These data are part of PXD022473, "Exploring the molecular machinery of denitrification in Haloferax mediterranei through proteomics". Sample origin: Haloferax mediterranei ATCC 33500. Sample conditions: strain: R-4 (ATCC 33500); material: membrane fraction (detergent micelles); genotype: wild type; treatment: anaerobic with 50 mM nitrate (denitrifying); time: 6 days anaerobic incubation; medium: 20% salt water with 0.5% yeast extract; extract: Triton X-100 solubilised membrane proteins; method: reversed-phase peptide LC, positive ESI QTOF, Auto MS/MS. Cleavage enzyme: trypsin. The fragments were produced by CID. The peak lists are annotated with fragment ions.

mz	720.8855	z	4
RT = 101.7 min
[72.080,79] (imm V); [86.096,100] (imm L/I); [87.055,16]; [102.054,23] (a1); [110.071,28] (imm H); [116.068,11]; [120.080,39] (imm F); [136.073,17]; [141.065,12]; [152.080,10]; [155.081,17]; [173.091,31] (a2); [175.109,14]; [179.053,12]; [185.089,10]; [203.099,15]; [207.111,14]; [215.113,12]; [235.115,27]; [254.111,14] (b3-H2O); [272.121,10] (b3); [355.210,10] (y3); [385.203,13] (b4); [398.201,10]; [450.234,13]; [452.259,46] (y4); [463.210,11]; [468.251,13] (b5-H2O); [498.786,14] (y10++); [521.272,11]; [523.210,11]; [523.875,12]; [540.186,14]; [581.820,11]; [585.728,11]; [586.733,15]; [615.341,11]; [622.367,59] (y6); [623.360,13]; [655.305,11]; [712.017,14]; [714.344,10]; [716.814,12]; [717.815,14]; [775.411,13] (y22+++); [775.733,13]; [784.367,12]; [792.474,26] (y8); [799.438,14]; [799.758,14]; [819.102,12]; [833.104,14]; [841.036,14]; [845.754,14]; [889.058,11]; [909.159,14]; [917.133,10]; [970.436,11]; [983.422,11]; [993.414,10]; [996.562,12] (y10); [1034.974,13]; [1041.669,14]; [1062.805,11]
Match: EAALTALLEREEEATTGVGFGIGIPHAK 0.90
Modifications: none | Elemental formula: C127H206N34O42 | Theoretical neutral mass: 2879.5029 Da | Intensity explained: 47% | Bonds covered: 8 of 27 | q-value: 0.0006 | Source protein: PTS fructose transporter subunit IIA (ptsA, I3R4V9) | Observed mass: 2879.513 Da | Order not shown by the fragments: E1-A3, T5-A6, L7-V18, G19-F20, G21-I22, G23-I24, H26-K28